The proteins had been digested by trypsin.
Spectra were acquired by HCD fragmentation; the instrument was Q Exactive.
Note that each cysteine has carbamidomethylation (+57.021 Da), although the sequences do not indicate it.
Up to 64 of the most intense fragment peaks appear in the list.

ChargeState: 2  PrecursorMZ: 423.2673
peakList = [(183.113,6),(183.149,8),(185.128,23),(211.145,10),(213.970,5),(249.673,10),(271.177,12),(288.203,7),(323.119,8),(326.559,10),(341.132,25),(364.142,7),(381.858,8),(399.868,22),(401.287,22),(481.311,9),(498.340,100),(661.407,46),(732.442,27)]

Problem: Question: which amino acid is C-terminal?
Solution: Arginine, symbol R.

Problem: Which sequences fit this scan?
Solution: LAYPILR (very strong)

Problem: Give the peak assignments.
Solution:
498.34 → y4
661.41 → y5
732.44 → y6
185.13 → b2
401.29 → y3
271.18 → y2-NH3
211.15 → internal-PI
249.67 → y4^2
481.31 → y4-NH3
183.15 → internal-PI-CO
288.20 → y2

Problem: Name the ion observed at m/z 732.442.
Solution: The ion y6 gives the peak at m/z 732.442; it corresponds to the last 6 residues (AYPILR), charge 1+.